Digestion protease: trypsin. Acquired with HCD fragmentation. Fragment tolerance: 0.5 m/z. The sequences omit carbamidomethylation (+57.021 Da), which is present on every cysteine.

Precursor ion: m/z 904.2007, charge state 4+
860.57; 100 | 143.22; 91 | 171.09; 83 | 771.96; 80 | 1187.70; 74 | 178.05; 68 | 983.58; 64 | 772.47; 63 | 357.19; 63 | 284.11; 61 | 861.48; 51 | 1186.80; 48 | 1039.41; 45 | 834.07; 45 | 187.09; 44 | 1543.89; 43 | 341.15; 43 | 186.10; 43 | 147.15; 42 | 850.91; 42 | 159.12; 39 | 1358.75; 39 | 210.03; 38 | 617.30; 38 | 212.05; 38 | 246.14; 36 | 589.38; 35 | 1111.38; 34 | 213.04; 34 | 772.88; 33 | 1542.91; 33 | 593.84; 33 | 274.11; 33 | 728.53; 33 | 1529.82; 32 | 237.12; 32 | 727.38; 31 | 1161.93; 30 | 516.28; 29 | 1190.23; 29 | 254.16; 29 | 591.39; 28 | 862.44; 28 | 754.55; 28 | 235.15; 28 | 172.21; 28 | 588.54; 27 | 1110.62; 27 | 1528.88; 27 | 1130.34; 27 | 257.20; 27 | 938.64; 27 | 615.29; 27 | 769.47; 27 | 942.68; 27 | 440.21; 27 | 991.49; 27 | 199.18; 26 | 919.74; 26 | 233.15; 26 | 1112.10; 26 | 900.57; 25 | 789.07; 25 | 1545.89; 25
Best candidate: GLLGQFFHPFDFQVSDVHPGSDPTKPDATMVVK
Estimated confidence: very likely
Modified residues: none; Monoisotopic mass: 3612.7711 Da; Intensity explained: 32%; Cleavages seen: 11 of 32; Observed mass: 3612.774 Da
Fragment matches:
860.57; 100 y8 | 143.22; 91 a2 | 171.09; 83 b2 | 771.96; 80 b21^3 or y15^2 | 1187.70; 74 unknown | 178.05; 68 unknown | 983.58; 64 unknown | 772.47; 63 unknown | 357.19; 63 unknown | 284.11; 61 b3 | 861.48; 51 y8 M+1 | 1186.80; 48 y11 | 1039.41; 45 unknown | 834.07; 45 unknown | 187.09; 44 unknown | 1543.89; 43 unknown | 341.15; 43 b4 | 186.10; 43 unknown | 147.15; 42 y1 | 850.91; 42 unknown | 159.12; 39 unknown | 1358.75; 39 unknown | 210.03; 38 unknown | 617.30; 38 unknown | 212.05; 38 unknown | 246.14; 36 y2 | 589.38; 35 unknown | 1111.38; 34 unknown | 213.04; 34 unknown | 772.88; 33 unknown | 1542.91; 33 y15 | 593.84; 33 y17^3 or y11^2 | 274.11; 33 unknown | 728.53; 33 unknown | 1529.82; 32 unknown | 237.12; 32 unknown | 727.38; 31 unknown | 1161.93; 30 unknown | 516.28; 29 unknown | 1190.23; 29 unknown | 254.16; 29 unknown | 591.39; 28 unknown | 862.44; 28 unknown | 754.55; 28 unknown | 235.15; 28 b5^2 | 172.21; 28 unknown | 588.54; 27 unknown | 1110.62; 27 unknown | 1528.88; 27 unknown | 1130.34; 27 unknown | 257.20; 27 unknown | 938.64; 27 y18-18^2 | 615.29; 27 unknown | 769.47; 27 unknown | 942.68; 27 unknown | 440.21; 27 unknown | 991.49; 27 y19^2 | 199.18; 26 unknown | 919.74; 26 unknown | 233.15; 26 unknown | 1112.10; 26 unknown | 900.57; 25 b8 | 789.07; 25 unknown | 1545.89; 25 unknown